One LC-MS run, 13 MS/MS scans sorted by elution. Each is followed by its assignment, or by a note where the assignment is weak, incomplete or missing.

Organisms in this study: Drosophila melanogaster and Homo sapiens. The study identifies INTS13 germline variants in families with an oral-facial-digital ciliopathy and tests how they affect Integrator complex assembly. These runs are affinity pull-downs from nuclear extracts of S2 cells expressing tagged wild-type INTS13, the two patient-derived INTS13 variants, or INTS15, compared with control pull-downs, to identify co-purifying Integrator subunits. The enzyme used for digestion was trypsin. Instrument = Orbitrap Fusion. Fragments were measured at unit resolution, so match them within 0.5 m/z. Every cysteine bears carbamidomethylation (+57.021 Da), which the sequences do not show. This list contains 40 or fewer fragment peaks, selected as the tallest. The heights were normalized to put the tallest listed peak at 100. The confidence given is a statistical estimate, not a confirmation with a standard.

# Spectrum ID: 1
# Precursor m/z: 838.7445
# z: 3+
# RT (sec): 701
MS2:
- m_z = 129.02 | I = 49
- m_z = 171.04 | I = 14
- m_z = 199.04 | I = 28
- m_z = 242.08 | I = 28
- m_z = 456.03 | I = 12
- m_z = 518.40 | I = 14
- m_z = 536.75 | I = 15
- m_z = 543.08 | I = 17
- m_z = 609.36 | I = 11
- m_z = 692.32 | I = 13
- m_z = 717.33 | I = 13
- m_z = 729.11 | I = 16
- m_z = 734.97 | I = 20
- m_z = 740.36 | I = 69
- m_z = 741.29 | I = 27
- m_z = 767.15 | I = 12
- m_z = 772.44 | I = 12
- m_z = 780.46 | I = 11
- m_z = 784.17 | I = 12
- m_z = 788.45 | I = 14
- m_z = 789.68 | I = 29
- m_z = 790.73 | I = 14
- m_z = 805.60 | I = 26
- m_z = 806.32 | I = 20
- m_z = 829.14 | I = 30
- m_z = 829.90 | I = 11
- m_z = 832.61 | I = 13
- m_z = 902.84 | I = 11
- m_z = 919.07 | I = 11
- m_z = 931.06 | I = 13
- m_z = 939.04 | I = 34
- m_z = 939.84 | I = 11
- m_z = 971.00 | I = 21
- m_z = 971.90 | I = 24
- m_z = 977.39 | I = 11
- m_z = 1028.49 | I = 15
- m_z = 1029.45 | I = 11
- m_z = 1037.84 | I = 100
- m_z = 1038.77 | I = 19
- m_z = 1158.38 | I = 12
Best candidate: VVLKPTSN[Deamidated]GSSSSGGDQQQLSHSGR
Confidence: toss-up
Lower-ranked matches: VVLKPTSNGSSSSGGDQQ[Deamidated]QLSHSGR (long shot); VVLKPTSNGSSSSGGDQ[Deamidated]QQLSHSGR (long shot)
What each peak is for the first candidate:
456.03  y4
543.08  y5
784.17  y7
939.04  y19++
1037.84  y21++
692.32  y21+++
199.04  b2
829.14  y17-H2O++
171.04  a2
729.11  b16-H2O++ or y22-H2O+++
1158.38  y23++ or b12

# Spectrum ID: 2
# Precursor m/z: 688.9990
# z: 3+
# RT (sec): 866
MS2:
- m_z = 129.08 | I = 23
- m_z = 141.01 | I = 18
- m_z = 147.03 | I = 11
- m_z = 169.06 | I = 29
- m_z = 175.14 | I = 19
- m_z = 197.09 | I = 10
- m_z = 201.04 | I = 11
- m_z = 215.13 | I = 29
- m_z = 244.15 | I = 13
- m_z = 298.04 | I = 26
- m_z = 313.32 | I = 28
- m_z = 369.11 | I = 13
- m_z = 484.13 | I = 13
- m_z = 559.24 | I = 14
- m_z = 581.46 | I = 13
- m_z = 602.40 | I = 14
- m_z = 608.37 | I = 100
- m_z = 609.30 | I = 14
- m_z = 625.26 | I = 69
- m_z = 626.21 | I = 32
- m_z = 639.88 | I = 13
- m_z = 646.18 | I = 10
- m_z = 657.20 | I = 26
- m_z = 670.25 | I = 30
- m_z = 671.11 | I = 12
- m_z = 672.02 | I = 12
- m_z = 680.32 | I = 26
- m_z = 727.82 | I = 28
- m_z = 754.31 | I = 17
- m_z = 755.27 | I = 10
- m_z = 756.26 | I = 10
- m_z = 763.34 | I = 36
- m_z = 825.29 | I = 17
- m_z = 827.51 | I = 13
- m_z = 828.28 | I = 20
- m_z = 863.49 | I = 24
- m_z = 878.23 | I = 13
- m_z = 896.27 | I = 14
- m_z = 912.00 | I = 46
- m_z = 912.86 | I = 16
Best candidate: ELPAEAN[Deamidated]GGAEEAAEPPKQR
Confidence: very likely
PTMs: deamidation on N7
Intensity explained: 60%
What each peak is:
175.14  y1
625.26  y5
313.32  y5++
754.31  y6
825.29  y7
896.27  y8
670.25  y13++
727.82  y14++
763.34  y15++
828.28  y16++
863.49  y17++
912.00  y18++
608.37  y18+++
646.18  y19+++
215.13  a2
626.21  y5 isotope
755.27  y6 isotope

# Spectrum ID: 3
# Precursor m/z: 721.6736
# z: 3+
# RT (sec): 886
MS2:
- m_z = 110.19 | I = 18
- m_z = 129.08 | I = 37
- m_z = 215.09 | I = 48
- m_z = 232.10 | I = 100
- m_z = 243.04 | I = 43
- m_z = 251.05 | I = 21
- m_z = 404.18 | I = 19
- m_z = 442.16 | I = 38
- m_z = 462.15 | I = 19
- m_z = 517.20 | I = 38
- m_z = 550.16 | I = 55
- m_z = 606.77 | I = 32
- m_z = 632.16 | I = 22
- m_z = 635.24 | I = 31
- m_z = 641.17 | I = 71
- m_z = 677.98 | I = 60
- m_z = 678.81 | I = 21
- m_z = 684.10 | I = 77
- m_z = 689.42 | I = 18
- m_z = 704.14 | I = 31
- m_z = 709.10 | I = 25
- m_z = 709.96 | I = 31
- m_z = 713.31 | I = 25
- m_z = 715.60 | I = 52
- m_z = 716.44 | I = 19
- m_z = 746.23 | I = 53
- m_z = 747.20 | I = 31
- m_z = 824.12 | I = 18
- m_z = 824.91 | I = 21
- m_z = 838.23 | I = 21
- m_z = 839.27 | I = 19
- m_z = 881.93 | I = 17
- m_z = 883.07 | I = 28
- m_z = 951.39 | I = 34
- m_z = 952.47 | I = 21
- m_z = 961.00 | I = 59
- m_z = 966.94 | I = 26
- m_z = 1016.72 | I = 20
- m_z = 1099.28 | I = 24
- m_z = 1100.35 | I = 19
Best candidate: IEGTDHNAIISEHNDLGN[Deamidated]GR
Confidence: near certain
PTMs: deamidation on N18
Intensity explained: 69%
What each peak is:
232.10  y2
404.18  y4
517.20  y5
632.16  y6
746.23  y7
442.16  y8++
1099.28  y10
606.77  y11++
881.93  y16++
961.00  y18++
684.10  y19+++
243.04  b2
838.23  b8
951.39  b9
709.10  b13++
966.94  b18++
215.09  a2
550.16  y10++ or y15+++
641.17  b12++ or y18+++
824.12  b15++ or y15++
715.60  precursor-H2O+++
747.20  y7 isotope
952.47  b9 isotope
1100.35  y10 isotope

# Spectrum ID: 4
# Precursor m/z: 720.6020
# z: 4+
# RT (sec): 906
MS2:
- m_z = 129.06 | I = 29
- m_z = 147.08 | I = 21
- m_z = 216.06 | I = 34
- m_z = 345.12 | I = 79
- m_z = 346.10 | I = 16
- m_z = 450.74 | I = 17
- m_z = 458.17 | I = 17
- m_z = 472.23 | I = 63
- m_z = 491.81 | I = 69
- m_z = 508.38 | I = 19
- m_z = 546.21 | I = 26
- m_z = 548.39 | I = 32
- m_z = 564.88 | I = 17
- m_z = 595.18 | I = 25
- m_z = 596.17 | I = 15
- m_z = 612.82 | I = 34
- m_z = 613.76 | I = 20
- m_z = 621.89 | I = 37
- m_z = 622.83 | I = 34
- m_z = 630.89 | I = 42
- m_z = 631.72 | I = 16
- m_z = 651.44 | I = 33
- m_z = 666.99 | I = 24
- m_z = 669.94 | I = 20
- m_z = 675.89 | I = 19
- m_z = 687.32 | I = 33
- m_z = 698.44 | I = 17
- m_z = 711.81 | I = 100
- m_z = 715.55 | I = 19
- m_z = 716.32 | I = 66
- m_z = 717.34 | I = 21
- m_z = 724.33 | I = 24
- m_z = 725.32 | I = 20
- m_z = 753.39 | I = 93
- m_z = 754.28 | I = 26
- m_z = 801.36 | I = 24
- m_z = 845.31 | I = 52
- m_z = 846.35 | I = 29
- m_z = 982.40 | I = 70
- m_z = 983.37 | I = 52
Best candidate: ESLSHLHNNNNIGFGNDDVNSKPVTR picked at isotope +1
Confidence: very likely
PTMs: none
Intensity explained: 26%
What each peak is:
472.23  y4
687.32  y6
801.36  y7
508.38  y9++
651.44  y12++
753.39  y14++
630.89  b11++
450.74  y8++ or b8-H2O++
621.89  b17+++ or b11-H2O++

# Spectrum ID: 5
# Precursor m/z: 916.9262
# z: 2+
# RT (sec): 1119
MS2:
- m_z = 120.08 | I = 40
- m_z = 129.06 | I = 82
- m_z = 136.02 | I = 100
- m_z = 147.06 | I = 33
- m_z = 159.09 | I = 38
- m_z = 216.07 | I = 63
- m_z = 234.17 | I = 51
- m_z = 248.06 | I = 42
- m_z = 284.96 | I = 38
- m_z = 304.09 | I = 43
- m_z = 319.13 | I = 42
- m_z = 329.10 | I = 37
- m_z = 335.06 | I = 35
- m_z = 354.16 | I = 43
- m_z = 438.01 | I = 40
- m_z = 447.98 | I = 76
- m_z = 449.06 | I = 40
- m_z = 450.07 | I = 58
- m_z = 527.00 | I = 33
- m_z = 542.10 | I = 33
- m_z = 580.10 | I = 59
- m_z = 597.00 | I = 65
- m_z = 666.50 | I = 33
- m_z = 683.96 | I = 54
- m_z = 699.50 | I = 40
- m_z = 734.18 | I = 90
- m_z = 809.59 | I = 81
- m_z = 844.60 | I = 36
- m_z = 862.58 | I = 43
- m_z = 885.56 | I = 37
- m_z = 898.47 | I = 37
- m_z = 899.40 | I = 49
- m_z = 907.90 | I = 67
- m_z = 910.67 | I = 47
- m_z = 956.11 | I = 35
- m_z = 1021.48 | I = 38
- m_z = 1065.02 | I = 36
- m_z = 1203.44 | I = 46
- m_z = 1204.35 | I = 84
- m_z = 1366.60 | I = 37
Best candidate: SGASYYGNQAVHFMATK picked at isotope +1
Confidence: near certain
PTMs: none
Intensity explained: 46%
What each peak is:
147.06  y1
248.06  y2
319.13  y3
450.07  y4
597.00  y5
734.18  y6
1203.44  y11
1366.60  y12
683.96  y12++
844.60  y15++
216.07  b3
129.06  y1-H2O
284.96  b4-H2O
447.98  b5-H2O
120.08  Imm-F
136.02  Imm-Y

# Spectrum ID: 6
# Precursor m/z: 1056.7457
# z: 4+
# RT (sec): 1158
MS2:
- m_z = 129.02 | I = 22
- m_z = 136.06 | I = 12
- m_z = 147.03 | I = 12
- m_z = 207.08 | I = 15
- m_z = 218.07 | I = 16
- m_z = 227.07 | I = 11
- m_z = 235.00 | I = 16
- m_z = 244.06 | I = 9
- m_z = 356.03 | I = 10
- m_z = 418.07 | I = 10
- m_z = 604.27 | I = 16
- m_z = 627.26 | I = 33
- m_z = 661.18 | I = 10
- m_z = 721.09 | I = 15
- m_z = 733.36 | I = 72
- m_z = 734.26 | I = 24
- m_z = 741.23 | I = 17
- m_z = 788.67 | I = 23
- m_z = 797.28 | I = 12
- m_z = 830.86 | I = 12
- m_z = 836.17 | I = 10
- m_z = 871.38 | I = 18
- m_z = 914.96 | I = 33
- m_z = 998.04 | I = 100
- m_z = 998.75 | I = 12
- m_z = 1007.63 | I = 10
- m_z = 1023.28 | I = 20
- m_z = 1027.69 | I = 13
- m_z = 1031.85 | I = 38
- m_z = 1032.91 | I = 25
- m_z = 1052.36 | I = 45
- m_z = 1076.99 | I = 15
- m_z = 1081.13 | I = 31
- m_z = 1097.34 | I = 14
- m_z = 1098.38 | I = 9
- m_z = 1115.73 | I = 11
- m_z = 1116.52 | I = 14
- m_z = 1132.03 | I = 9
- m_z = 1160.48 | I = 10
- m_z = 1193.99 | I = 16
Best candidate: YAPEEAKEDVAEAKEEDASPAGVQDQPDGVENLHSVAEAK picked at isotope +1
Confidence: very likely
PTMs: none
Intensity explained: 50%
What each peak is:
147.03  y1
218.07  y2
418.07  y4
604.27  y6
741.23  y7
1097.34  y10
627.26  y12++
733.36  y14++
797.28  y15++
1081.13  y21++
1160.48  y23++
1007.63  y29+++
235.00  b2
661.18  b6
830.86  b15++
1031.85  b19++
1193.99  b23++
129.02  y1-H2O
207.08  a2
1115.73  b21++ or y22-H2O++
136.06  Imm-Y
1098.38  y10 isotope

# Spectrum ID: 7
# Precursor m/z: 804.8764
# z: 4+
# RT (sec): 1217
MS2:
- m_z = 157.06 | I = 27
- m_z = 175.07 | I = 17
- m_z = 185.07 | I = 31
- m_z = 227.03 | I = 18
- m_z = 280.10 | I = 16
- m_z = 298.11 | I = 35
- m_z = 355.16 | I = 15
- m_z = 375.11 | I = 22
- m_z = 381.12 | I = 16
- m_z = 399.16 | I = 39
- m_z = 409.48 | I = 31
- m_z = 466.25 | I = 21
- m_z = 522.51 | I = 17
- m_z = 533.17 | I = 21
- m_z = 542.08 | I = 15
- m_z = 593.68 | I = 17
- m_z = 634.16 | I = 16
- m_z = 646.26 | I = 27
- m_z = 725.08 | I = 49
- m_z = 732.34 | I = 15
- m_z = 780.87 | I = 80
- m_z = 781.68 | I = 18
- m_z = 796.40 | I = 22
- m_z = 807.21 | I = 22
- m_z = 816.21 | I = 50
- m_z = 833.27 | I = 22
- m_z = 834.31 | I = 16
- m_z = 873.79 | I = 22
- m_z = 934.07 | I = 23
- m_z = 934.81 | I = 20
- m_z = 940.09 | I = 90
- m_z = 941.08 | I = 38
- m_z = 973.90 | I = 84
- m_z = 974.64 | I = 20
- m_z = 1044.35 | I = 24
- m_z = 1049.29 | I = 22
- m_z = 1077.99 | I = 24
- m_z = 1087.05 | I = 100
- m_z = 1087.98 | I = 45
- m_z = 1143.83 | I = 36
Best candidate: SPLTPANHILPEAEDAPYGGHTN[Deamidated]GGQTDAER
Confidence: likely
Lower-ranked matches: SPLTPANHILPEAEDAPYGGHTNGGQ[Deamidated]TDAER (long shot)
What each peak is for the first candidate:
175.07  y1
375.11  y3
833.27  y8
1049.29  y10
593.68  y11++
732.34  y14++
780.87  y15++
816.21  y16++
873.79  y17++
973.90  y19++
1087.05  y21++
725.08  y21+++
1143.83  y22++
940.09  y27+++
185.07  b2
298.11  b3
399.16  b4
466.25  b9++
1077.99  y21-H2O++
280.10  b3-H2O
381.12  b4-H2O
157.06  a2 or y1-H2O

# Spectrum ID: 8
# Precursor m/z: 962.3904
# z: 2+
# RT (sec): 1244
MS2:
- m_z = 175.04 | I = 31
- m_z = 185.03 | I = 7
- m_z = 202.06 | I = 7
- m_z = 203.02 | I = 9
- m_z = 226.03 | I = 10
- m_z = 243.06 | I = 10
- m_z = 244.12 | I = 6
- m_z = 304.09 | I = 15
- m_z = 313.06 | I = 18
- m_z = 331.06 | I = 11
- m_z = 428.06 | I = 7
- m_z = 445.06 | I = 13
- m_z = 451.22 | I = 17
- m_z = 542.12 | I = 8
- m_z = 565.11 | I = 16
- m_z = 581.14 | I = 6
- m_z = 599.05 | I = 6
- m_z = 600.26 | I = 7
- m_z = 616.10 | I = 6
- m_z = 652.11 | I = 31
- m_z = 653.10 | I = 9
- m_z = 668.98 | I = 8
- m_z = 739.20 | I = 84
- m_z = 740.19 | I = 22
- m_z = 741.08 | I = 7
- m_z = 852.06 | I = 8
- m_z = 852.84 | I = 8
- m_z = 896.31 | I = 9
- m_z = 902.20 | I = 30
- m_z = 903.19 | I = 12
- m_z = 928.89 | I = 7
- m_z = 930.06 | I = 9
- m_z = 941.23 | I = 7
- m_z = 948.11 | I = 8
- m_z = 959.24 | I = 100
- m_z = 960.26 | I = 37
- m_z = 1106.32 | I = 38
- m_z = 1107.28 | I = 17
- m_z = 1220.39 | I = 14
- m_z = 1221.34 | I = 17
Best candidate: DSQNN[Deamidated]GSNFGYSSNFER
Confidence: toss-up
Lower-ranked matches: DSQNNGSN[Deamidated]FGYSSNFER (long shot)
What each peak is for the first candidate:
304.09  y2
451.22  y3
565.11  y4
652.11  y5
739.20  y6
902.20  y7
959.24  y8
1106.32  y9
1220.39  y10
203.02  b2
331.06  b3
445.06  b4
941.23  y8-H2O
185.03  b2-H2O
313.06  b3-H2O
428.06  b4-NH3
542.12  b5-H2O
599.05  b6-H2O
600.26  b6-NH3
948.11  b9-NH3
175.04  y1 or a2
653.10  y5 isotope
740.19  y6 isotope
903.19  y7 isotope
960.26  y8 isotope
1107.28  y9 isotope

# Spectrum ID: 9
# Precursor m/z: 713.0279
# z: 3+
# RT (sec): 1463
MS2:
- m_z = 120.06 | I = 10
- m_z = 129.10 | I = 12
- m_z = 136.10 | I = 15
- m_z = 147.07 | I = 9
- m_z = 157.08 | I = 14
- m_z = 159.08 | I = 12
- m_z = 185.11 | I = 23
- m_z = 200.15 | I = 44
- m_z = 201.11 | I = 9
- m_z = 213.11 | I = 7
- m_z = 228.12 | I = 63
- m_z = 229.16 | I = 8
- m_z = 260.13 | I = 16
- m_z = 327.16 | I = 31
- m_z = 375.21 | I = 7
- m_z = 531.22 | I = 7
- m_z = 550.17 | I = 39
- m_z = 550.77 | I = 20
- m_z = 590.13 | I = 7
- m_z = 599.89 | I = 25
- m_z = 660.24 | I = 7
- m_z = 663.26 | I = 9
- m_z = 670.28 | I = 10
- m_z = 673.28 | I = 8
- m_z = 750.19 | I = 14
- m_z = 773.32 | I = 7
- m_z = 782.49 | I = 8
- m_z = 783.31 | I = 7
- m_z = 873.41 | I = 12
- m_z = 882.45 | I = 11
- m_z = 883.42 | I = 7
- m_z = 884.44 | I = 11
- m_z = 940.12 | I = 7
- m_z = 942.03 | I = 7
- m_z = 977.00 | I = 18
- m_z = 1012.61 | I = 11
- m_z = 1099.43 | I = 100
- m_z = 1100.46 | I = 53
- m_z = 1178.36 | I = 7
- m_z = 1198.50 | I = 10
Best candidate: IAANWQNSNHN[Deamidated]LLEGVDIK
Confidence: long shot
Lower-ranked matches: IAANWQNSN[Deamidated]HNLLEGVDIK (long shot); IAANWQN[Deamidated]SNHNLLEGVDIK (long shot); IAAN[Deamidated]WQNSNHNLLEGVDIK (long shot)
What each peak is for the first candidate:
147.07  y1
260.13  y2
375.21  y3
531.22  y5
660.24  y6
773.32  y7
670.28  y12++
884.44  y15++
590.13  y15+++
977.00  y17++
1012.61  y18++
185.11  b2
129.10  y1-H2O
782.49  y14-H2O++
157.08  a2
228.12  a3
873.41  b16-NH3++ or b16-H2O++
159.08  Imm-W

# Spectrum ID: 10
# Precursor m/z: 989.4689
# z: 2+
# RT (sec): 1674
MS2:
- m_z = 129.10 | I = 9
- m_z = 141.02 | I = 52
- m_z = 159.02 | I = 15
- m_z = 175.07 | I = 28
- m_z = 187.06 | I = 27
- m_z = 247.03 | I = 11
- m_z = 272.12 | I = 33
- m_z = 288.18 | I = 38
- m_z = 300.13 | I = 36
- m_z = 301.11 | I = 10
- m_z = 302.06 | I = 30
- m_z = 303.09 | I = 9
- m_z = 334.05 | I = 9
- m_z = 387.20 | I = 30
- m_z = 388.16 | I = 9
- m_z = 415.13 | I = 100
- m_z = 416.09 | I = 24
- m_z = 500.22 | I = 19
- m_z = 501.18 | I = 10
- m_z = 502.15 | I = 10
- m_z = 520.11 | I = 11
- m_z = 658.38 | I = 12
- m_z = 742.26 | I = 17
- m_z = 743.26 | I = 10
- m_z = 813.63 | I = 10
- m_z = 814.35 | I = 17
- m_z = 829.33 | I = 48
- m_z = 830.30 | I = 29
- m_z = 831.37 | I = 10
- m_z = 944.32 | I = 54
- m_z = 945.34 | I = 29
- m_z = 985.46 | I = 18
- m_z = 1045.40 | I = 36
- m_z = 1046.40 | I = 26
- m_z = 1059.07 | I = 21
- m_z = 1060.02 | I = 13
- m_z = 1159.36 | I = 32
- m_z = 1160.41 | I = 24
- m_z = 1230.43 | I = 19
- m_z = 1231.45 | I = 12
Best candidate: IWDMSDANTN[Deamidated]SNQLVLR
Confidence: likely
Lower-ranked matches: IWDMSDANTNSN[Deamidated]QLVLR (long shot); IWDMSDANTNSNQ[Deamidated]LVLR (long shot)
What each peak is for the first candidate:
175.07  y1
288.18  y2
387.20  y3
500.22  y4
742.26  y6
829.33  y7
944.32  y8
1045.40  y9
1159.36  y10
1230.43  y11
300.13  b2
415.13  b3
272.12  a2
159.02  Imm-W
388.16  y3 isotope
416.09  b3 isotope
743.26  y6 isotope
830.30  y7 isotope
945.34  y8 isotope
1046.40  y9 isotope
1160.41  y10 isotope
1231.45  y11 isotope

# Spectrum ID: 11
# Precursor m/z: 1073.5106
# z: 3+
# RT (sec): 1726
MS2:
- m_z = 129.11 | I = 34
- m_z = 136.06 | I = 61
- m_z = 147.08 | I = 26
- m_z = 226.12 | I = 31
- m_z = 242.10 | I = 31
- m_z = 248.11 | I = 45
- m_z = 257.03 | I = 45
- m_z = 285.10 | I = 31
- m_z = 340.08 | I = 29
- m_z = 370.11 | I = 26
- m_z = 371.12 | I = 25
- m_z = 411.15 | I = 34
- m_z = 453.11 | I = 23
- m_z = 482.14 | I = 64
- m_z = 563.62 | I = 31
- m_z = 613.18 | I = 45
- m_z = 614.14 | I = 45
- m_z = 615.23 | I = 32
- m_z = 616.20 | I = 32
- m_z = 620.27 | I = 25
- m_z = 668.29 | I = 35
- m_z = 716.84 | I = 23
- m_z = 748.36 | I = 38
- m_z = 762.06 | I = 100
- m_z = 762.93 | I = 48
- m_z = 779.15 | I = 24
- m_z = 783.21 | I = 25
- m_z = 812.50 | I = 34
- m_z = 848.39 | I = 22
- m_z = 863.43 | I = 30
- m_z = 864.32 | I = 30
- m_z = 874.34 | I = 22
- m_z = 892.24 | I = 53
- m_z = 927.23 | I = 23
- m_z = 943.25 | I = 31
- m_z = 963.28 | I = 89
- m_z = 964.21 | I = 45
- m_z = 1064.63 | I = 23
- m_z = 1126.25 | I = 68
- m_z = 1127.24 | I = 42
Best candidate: FHSDEYIAYLQQVTPQNIQCN[Deamidated]SVAYTK
Confidence: very likely
Lower-ranked matches: FHSDEYIAYLQQVTPQNIQCNSVAYTK picked at isotope +1 (long shot)
PTMs: deamidation on N21
Intensity explained: 67%
What each peak is for the first candidate:
147.08  y1
248.11  y2
411.15  y3
482.14  y4
668.29  y6
783.21  y7
943.25  y8
762.06  y13++
285.10  b2
779.15  b6
892.24  b7
963.28  b8
1126.25  b9
563.62  b9++
620.27  b10++
748.36  b12++
848.39  b14++
129.11  y1-H2O
874.34  b7-H2O
257.03  a2
864.32  a7
136.06  Imm-Y
964.21  b8 isotope
1127.24  b9 isotope

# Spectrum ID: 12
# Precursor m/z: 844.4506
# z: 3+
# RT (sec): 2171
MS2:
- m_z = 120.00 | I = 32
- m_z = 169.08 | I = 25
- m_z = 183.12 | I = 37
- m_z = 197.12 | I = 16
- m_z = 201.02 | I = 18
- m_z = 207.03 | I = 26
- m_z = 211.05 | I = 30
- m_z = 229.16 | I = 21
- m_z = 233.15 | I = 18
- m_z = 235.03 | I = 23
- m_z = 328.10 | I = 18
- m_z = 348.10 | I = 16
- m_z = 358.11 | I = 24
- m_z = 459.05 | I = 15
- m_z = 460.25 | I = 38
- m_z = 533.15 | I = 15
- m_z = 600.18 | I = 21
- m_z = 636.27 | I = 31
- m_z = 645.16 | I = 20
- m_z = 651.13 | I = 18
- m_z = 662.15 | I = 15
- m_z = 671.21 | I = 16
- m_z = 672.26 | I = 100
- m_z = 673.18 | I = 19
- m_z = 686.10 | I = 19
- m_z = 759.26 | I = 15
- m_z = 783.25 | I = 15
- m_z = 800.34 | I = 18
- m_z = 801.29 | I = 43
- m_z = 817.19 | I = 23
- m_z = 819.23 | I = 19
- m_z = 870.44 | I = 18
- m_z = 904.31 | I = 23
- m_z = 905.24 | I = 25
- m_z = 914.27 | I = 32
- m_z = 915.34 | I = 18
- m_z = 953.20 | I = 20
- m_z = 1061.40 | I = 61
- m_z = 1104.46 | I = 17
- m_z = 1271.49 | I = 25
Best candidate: SFLANESIVNNAPIFIEPN[Deamidated]SLLK
Confidence: very likely
PTMs: deamidation on N19
Intensity explained: 54%
What each peak is:
460.25  y4
672.26  y6
801.29  y7
914.27  y8
1061.40  y9
1271.49  y11
636.27  y11++
235.03  b2
348.10  b3
533.15  b5
662.15  b6
783.25  y7-H2O
645.16  b6-NH3
800.34  b15-H2O++
207.03  a2
120.00  Imm-F
673.18  y6 isotope
915.34  y8 isotope

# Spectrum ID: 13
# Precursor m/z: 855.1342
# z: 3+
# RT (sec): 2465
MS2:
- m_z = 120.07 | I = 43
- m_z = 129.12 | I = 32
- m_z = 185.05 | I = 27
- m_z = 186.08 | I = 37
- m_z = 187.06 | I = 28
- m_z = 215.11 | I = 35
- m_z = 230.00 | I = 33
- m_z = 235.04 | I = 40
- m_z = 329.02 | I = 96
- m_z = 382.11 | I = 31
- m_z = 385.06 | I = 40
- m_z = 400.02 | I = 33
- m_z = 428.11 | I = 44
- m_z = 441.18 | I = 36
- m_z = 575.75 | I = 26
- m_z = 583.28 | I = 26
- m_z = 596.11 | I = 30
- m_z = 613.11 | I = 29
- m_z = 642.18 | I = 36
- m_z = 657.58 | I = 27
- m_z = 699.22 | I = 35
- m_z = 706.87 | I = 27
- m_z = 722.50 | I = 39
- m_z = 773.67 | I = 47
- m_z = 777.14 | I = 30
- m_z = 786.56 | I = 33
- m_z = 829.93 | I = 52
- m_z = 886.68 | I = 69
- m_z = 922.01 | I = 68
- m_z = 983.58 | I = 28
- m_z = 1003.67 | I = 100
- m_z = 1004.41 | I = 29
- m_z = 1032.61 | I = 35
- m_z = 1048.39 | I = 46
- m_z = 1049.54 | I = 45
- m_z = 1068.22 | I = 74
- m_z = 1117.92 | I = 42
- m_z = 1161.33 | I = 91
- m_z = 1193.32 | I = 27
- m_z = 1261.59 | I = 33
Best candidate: VDNVEYALLTAIVIFSDRPGLEK picked at isotope +1
Confidence: near certain
PTMs: none
Intensity explained: 50%
What each peak is:
699.22  y6
1048.39  y9
1161.33  y10
773.67  y14++
829.93  y15++
886.68  y16++
922.01  y17++
1003.67  y18++
1068.22  y19++
1117.92  y20++
215.11  b2
329.02  b3
428.11  b4
120.07  Imm-F